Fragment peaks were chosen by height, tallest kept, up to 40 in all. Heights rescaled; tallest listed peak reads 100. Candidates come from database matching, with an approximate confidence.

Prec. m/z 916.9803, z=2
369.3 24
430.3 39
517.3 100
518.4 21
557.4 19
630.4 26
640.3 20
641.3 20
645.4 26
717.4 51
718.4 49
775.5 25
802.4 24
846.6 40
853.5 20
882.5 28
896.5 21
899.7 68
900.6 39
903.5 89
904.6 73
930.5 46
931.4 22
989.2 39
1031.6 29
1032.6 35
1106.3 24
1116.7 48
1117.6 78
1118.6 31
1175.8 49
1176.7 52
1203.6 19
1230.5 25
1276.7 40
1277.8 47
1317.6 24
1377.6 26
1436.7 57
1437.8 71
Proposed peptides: {"VAIIC[+57.0215]TGSQGESLSALAR": "99%"}
Modified residues: carbamidomethylation on C5
Formula: C76H133N23O27S
Monoisotopic mass: 1831.9462 Da
Precursor mass error: -0.1 ppm
Share of listed intensity explained: 52%
Backbone bonds with an ion: 12 of 17
Species: Cutibacterium granulosum
Interpreted peaks:
| m/z | ion |
|---|---|
| 517.3 | y5 |
| 903.5 | y9 |
| 1436.7 | y14 |
| 717.4 | y7 |
| 1175.8 | y12 |
| 1116.7 | b11 |
| 930.5 | b9 |
| 1276.7 | y13 |
| 846.6 | y8 |
| 430.3 | y4 |
| 1118.6 | y11 |
| 1031.6 | y10 |
| 630.4 | y6 |
| 775.5 | y15^2 |
| 369.3 | a4 |
| 802.4 | b8 |
| 931.4 | b9 M+1 |
| 518.4 | y5 M+1 |
| 640.3 | b6-H2O |
| 557.4 | b5 |
| 1203.6 | b12 |

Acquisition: Sample species: Cutibacterium granulosum DSM 20700. The proteins underwent trypsin digestion. Acquisition details: instrument Orbitrap Fusion Lumos, fragmentation CID. Low-resolution MS/MS; allow 0.5 m/z on fragment masses.